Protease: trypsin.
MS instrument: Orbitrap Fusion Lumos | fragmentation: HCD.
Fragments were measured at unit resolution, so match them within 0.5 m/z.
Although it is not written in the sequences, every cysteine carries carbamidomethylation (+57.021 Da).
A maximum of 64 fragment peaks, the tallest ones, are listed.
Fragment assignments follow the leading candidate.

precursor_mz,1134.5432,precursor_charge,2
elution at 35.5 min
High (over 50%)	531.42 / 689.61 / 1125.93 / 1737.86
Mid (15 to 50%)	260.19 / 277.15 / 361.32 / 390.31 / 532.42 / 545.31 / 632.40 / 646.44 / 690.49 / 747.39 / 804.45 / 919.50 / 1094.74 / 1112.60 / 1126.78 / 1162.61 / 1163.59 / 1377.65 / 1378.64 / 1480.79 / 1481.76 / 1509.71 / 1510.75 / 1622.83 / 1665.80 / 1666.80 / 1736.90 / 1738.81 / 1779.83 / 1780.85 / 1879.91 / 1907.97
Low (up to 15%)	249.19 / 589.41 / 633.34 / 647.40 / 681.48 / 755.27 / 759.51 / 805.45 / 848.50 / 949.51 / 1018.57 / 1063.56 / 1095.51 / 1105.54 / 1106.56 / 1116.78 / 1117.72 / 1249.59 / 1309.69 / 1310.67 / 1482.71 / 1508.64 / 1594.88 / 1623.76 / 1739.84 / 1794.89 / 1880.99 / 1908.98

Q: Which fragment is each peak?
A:
545.31: y5+
632.40: y6+
747.39: y7+
804.45: y8+
919.50: y9+
1018.57: y10+
1105.54: y11+
1162.61: y12+
1309.69: y13+
1480.79: y15+
1665.80: y17+
1779.83: y18+
277.15: b2+
390.31: b3+
1106.56: b10+
646.44: y13-H2O++
260.19: b2-NH3+
249.19: a2+
1125.93: prec-H2O++
633.34: y6+ M+1
805.45: y8+ M+1
1310.67: y13+ M+1
1481.76: y15+ M+1
1666.80: y17+ M+1
1780.85: y18+ M+1

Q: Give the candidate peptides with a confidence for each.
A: {"YLLVNGQGNFGSVDGDSPAAMR": "99%"}